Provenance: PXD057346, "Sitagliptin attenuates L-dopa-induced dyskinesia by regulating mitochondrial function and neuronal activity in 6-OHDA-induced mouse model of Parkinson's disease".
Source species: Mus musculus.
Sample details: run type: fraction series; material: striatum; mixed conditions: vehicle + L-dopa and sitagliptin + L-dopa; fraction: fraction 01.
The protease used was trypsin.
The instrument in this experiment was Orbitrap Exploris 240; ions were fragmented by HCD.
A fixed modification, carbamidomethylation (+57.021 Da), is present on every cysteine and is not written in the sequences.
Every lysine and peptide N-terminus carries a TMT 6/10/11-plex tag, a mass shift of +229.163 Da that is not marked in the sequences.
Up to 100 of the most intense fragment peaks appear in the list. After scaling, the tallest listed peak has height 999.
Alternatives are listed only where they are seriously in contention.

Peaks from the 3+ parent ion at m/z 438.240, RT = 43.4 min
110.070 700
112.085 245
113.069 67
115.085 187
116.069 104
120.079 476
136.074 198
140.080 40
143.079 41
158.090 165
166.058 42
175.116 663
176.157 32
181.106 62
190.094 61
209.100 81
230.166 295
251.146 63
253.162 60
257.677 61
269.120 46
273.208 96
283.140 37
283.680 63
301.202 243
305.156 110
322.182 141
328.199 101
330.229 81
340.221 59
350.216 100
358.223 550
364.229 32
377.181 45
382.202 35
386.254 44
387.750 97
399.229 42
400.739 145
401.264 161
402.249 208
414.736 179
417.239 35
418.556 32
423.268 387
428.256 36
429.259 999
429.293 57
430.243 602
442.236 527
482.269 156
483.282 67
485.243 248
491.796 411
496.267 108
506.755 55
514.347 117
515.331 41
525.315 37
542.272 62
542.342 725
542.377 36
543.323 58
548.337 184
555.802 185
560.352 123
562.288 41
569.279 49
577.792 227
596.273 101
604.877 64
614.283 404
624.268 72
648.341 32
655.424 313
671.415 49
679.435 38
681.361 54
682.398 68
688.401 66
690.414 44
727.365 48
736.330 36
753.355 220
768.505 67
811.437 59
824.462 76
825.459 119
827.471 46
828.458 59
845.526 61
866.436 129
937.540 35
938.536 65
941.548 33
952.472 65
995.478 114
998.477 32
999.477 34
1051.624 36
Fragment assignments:
m/z 175.116: y(1) +R
m/z 322.182: y(2) +F
m/z 485.243: y(3) +Y
m/z 614.283: y(4) +Q[+0.9840]
m/z 442.236: y(6)(2+) +LR
m/z 506.755: y(7)(2+) +E
m/z 301.202: b(1) +A
m/z 430.243: b(2) +E
m/z 543.323: b(3) +L
m/z 350.216: b(4)(2+) +R
m/z 828.458: b(5) +Q[+0.9840]
m/z 414.736: b(5)(2+)
m/z 496.267: b(6)(2+) +Y
m/z 158.090: y(1)-17
m/z 305.156: y(2)-17
m/z 596.273: y(4)-18
m/z 753.355: y(5)-17
m/z 377.181: y(5)-17(2+)
m/z 866.436: y(6)-17
m/z 995.478: y(7)-17
m/z 525.315: b(3)-18
m/z 682.398: b(4)-17
m/z 811.437: b(5)-17
m/z 273.208: a(1)
m/z 402.249: a(2)
m/z 515.331: a(3)
m/z 399.229: int ELR
m/z 562.288: int LRQ[+0.9840]Y
m/z 112.085: imm R-17
m/z 120.079: imm F
m/z 136.074: imm Y
m/z 230.166: cleaved tag
Peptide call: AELRQ[+0.9840]YFR
Confidence in the match: 0.99
Modified residues: deamidation on Q5
Formula: C57[13C]4H94N15[15N]O16
Backbone bonds with an ion: 7 of 7
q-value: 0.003
Source protein: Serine/threonine-protein phosphatase 2A 65 kDa regulatory subunit A alpha isoform (Ppp2r1a, Q76MZ3)
Position in protein: 164-171
Species: Mus musculus
Observed mass: 1311.698 Da
Order not shown by the fragments: none